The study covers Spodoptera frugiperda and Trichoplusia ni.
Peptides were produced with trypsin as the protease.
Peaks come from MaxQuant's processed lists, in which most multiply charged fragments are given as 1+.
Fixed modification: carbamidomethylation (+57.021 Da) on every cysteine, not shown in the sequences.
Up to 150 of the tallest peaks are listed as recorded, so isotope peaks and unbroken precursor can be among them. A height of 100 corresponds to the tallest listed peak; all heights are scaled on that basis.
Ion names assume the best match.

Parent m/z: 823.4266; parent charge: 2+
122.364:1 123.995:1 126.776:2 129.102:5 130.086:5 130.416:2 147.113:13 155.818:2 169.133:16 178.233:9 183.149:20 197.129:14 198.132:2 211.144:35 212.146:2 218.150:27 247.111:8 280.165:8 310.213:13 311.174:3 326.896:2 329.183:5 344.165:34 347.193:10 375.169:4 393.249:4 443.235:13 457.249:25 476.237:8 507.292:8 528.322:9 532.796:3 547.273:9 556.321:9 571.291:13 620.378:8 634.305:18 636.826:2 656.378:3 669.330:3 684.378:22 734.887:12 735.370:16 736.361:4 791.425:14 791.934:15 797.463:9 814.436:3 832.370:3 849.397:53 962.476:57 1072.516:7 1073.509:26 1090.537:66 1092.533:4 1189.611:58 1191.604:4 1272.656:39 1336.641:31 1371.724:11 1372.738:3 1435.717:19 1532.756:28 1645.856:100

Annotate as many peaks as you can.
parent: 1645.86
y10: 1090.54
y11: 1189.61
y9: 962.48
y8: 849.40
b2: 211.14
PVM[Oxidation] internal: 344.17
y12: 1336.64
y14: 1532.76
y2: 218.15
y10-NH3: 1073.51
b4: 457.25
b6: 684.38
a2: 183.15
y13: 1435.72
y6: 634.31
PV-CO internal: 169.13
parent-CH4SO++: 791.43
PV internal: 197.13
PVM[Oxidation]VQ internal: 571.29
b3: 310.21
PVM[Oxidation]V internal: 443.24
y1: 147.11
y3: 347.19
b5: 556.32
a5: 528.32
b7: 797.46
y5: 547.27
b6-CH4SO: 620.38
y4: 476.24
VM[Oxidation] internal: 247.11
y10-H2O: 1072.52
y1-H2O: 129.10
y3-H2O: 329.18
y1-NH3: 130.09
b4-CH4SO: 393.25
M[Oxidation]VQ internal: 375.17
a6: 656.38
y8-NH3: 832.37
b2 iso1: 212.15
PV internal iso1: 198.13

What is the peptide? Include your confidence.
LPVM[Oxidation]VQINTSAEEAK (0.99)

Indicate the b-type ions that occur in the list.
b2, b3, b4, b5, b6 and b7.

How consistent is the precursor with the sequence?
Compared with the calculated m/z (823.4269), the error amounts to -0.4 ppm.